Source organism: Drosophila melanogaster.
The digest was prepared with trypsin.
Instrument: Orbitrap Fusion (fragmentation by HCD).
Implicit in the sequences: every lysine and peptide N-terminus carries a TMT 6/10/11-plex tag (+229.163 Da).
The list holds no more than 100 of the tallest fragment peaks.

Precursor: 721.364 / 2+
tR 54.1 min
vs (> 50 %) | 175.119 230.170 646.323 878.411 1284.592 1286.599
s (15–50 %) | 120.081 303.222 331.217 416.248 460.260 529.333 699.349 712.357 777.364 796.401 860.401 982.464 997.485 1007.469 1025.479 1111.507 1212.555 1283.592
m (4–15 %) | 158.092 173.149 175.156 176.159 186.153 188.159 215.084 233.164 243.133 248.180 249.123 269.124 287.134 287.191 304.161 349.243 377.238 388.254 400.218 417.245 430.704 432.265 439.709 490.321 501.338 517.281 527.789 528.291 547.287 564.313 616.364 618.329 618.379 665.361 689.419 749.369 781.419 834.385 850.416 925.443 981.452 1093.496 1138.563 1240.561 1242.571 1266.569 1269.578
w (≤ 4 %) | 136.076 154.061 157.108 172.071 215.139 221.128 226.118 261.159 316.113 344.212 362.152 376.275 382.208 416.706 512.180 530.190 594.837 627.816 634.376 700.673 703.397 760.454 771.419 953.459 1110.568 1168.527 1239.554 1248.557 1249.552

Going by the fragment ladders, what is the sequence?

The precursor at m/z 721.364, charge 2+, has a neutral mass of 1440.713 Da.

From a start of water plus a proton (19.018), the y ions read from the C-terminal end:
y1 175.119: +156.101 = R
y2 304.161: +129.042 = E
y3 417.245: +113.084 = L/I
y4 564.313: +147.068 = F
y5 665.361: +101.048 = T
y6 796.401: +131.040 = M
y7 925.443: +129.042 = E
y8 982.464: +57.021 = G
y9 1111.507: +129.043 = E
From the final y ion to the full peptide (MH+): 330.21 = T with the terminal +229.16

b series from the N-terminal end, starting value H+ (1.007):
b1 331.217: +330.210 = T with the terminal +229.16
b2 460.260: +129.043 = E
b3 517.281: +57.021 = G
b4 646.323: +129.042 = E
b5 777.364: +131.041 = M
b6 878.411: +101.047 = T
b7 1025.479: +147.068 = F
b8 1138.563: +113.084 = L/I
MH+ - H2O - last b ion: 285.15 = maybe E + R, or V + W; order not shown

The peptide matched here is TEGEMTFIER; its mass is calculated as 1440.712 Da. Telling L from I takes more than these masses.

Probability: 99%
Fragment matches: 120.08: immonium F | 157.11: y1-18 | 158.09: y1-17 | 175.12: y1 | 215.14: IE-28 internal | 221.13: TF-28 internal | 230.17: cleaved tag | 233.16: FI-28 internal | 243.13: IE internal | 249.12: TF internal | 261.16: FI internal | 287.13: y2-17 | 303.22: a1 | 304.16: y2 | 316.11: EGE internal | 331.22: b1 | 400.22: y3-17 | 417.25: y3 | 432.27: a2 | 460.26: b2 | 517.28: b3 | 547.29: y4-17 | 564.31: y4 | 618.33: a4 | 646.32: b4 | 665.36: y5 | 712.36: precursor-18^2 | 749.37: a5 | 777.36: b5 | 796.40: y6 | 850.42: a6 | 860.40: b6-18 | 878.41: b6 | 925.44: y7 | 982.46: y8 | 997.49: a7 | 1007.47: b7-18 | 1025.48: b7 | 1093.50: y9-18 | 1110.57: a8 | 1111.51: y9 | 1138.56: b8